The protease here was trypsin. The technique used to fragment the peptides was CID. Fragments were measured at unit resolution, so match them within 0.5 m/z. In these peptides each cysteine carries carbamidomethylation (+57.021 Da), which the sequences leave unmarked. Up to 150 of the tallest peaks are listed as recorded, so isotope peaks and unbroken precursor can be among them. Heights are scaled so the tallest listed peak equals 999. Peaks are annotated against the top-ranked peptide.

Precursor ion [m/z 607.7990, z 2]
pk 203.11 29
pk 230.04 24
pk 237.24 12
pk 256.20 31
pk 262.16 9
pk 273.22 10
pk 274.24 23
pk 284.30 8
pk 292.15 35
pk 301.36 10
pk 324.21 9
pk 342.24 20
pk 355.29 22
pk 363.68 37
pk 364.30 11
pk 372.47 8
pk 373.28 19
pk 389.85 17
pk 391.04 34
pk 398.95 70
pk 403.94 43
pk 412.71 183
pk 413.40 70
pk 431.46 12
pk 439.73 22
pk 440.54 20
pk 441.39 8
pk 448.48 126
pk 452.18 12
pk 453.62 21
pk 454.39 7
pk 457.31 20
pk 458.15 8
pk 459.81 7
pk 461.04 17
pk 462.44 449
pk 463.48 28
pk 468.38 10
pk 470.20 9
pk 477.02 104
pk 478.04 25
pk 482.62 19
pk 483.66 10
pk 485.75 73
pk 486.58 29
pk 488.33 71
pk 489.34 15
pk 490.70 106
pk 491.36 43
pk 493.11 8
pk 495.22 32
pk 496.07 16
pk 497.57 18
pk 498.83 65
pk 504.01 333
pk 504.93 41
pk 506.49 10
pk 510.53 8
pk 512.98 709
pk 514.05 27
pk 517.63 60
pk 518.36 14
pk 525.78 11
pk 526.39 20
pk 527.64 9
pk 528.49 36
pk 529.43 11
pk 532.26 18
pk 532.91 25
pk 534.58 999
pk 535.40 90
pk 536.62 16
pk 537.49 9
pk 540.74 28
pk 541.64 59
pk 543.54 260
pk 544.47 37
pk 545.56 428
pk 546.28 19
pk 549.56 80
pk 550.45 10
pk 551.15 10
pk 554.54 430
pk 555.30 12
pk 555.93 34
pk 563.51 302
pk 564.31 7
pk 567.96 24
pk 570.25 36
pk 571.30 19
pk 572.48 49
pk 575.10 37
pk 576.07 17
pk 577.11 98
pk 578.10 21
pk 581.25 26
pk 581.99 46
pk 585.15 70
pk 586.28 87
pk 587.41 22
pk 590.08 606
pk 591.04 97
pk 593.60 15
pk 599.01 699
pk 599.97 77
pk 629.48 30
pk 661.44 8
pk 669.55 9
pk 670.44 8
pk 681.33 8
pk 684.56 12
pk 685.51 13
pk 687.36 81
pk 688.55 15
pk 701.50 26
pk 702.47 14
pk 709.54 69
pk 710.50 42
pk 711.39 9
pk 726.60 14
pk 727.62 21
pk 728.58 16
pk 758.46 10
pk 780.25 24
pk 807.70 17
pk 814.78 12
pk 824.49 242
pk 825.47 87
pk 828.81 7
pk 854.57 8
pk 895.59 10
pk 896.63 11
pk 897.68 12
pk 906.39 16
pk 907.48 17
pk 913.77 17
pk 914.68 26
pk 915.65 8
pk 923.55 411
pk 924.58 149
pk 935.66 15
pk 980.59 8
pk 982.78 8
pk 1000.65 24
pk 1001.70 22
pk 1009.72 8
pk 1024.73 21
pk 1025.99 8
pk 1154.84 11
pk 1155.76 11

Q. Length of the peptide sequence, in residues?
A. Residue count: 10.

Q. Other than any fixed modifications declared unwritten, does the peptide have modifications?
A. No modification to report.

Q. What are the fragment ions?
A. 292.15 -> y3 +TTA, 629.48 -> y6 +THV, 457.31 -> b3 +NWR, 586.28 -> b4 +E, 687.36 -> b5 +T, 824.49 -> b6 +H, 412.71 -> b6 2+, 923.55 -> b7 +V, 462.44 -> b7 2+, 1024.73 -> b8 +T, 512.98 -> b8 2+, 563.51 -> b9 2+ +T, 274.24 -> y3-H2O, 599.01 -> prec-H2O 2+, 458.15 -> b3 M+1, 587.41 -> b4 M+1, 688.55 -> b5 M+1, 825.47 -> b6 M+1, 924.58 -> b7 M+1

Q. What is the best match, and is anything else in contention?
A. NWRETHVTTA
Est. probability: 0.99

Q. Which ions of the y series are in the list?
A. y3 and y6.